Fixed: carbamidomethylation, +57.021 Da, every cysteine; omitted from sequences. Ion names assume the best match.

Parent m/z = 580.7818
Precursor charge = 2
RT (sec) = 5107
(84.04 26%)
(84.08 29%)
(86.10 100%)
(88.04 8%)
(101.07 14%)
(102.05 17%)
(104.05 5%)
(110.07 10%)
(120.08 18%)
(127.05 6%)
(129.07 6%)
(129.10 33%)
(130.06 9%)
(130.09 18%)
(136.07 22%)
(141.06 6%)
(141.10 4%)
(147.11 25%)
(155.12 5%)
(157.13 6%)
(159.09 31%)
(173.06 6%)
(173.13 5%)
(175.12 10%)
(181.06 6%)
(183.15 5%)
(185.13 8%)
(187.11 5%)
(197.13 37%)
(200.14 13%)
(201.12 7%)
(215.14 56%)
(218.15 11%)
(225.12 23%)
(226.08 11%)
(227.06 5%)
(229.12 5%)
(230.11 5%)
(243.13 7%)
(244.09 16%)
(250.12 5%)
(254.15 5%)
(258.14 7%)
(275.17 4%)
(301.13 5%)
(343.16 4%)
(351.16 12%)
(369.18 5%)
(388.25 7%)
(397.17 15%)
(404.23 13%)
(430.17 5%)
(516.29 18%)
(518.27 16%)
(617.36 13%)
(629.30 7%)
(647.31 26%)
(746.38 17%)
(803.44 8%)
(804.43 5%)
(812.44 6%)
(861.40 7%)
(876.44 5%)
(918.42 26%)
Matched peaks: 147.11 is y1, 218.15 is y2, 404.23 is y3, 518.27 is y4, 647.31 is y5, 746.38 is y6, 861.40 is y7, 918.42 is y8, 243.13 is b2, 129.10 is y1-H2O, 130.09 is y1-NH3, 200.14 is y2-H2O, 201.12 is y2-NH3, 629.30 is y5-H2O, 225.12 is b2-H2O, 397.17 is b4-H2O, 102.05 is a1, 215.14 is a2, 173.06 is internal GD, 226.08 is internal EN-H2O, 229.12 is internal VE, 244.09 is internal EN, 301.13 is internal NW, 343.16 is internal VEN, 430.17 is internal ENW, 84.04 is imm(E-H2O), 84.08 is imm(K-NH3), 86.10 is imm(L/I), 88.04 is imm(D), 159.09 is imm(W)
Ranked matches:
1. ELGDVENWAK 0.99
PTMs: none
Cleavages seen: 8 of 9
Species: Mytilus edulis
Observed mass: 1159.549 Da
Residues the ladder does not order: E1-L2

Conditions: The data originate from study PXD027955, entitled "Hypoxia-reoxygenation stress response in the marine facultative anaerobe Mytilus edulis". Biological source: Mytilus edulis. Proteins were digested with trypsin. Tandem mass spectra were obtained on Q Exactive.